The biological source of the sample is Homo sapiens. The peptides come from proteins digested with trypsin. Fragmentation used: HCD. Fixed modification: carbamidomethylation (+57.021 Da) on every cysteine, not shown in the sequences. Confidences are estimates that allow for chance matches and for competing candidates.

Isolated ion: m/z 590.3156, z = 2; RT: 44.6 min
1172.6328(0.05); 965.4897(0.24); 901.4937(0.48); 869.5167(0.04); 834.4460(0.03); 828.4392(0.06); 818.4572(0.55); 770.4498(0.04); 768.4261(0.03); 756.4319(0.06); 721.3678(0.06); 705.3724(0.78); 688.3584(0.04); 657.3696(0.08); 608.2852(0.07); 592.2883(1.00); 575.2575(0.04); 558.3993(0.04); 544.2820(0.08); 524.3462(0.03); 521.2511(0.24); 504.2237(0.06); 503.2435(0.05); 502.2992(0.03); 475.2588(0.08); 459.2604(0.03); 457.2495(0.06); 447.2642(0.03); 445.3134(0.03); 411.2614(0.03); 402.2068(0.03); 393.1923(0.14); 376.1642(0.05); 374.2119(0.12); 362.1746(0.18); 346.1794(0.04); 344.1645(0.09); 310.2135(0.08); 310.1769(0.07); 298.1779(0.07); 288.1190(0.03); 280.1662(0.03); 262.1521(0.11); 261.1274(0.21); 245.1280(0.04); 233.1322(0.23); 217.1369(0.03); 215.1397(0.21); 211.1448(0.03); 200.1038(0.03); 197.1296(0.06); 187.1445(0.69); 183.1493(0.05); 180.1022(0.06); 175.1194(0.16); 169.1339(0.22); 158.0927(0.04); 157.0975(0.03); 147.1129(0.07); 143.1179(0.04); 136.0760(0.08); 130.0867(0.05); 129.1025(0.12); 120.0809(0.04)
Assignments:
- y1 +R, 175.1194
- y2 +S, 262.1521
- y3 +M, 393.1923
- y4 +Q, 521.2511
- y5 +A, 592.2883
- y6 +L, 705.3724
- y7 +L, 818.4572
- y8 +M[+15.9949], 965.4897
- b2 +TL, 215.1397
- b3 +M[+15.9949], 362.1746
- b4 +L, 475.2588
- y1-NH3, 158.0927
- y2-NH3, 245.1280
- y3-NH3, 376.1642
- y4-H2O, 503.2435
- y4-NH3, 504.2237
- y5-NH3, 575.2575
- y8-CH4SO, 901.4937
- b2-H2O, 197.1296
- b3-CH4SO, 298.1779
- b3-H2O, 344.1645
- b4-CH4SO, 411.2614
- b4-H2O, 457.2495
- b5-CH4SO, 524.3462
- a2, 187.1445
- a4, 447.2642
- int AQ, 200.1038
- int LM[+15.9949]-CO, 233.1322
- int LM[+15.9949], 261.1274
- int LM[+15.9949]L, 374.2119
Suggested sequence: TLM[+15.9949]LLAQMSR (confident, 99%)
Mods: oxidation on M3
Monoisotopic mass: 1178.6152 Da
Mass error: +1.3 ppm
Share of listed intensity explained: 76%
Bond coverage: 8 of 9
Neutral mass: 1178.617 Da
Residues whose order the peaks leave open: T1-L2